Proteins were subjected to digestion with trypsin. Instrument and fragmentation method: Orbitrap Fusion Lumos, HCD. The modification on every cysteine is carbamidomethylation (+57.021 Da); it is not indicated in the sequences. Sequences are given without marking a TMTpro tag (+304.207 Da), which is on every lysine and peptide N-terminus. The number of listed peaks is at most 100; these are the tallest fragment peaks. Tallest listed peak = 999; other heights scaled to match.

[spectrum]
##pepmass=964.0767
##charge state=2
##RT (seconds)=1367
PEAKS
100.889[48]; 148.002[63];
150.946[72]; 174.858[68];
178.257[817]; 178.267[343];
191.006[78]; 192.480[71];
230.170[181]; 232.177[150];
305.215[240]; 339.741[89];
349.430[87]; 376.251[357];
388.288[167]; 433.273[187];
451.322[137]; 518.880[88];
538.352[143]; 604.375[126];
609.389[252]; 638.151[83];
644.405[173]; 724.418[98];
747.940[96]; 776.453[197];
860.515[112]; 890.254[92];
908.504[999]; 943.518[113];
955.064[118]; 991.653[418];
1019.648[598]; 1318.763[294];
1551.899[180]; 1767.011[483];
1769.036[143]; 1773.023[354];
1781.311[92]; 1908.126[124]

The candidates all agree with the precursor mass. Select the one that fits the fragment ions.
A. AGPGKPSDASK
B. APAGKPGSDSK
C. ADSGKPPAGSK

A
Counting the matched b and y ions gives 12 for A, 5 for B and 6 for C.

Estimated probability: 0.99
Annotated peaks: 908.50 -> y6 | 1019.65 -> b5 | 991.65 -> a5 | 376.25 -> b1 | 1318.76 -> b8 | 609.39 -> y3 | 305.22 -> cleaved tag | 776.45 -> y10^2+ | 433.27 -> b2 | 1551.90 -> y10 | 644.41 -> internal GPGK | 538.35 -> y2 | 451.32 -> y1 | 955.06 -> parent-H2O^2+ | 724.42 -> y4 | 747.94 -> y9^2+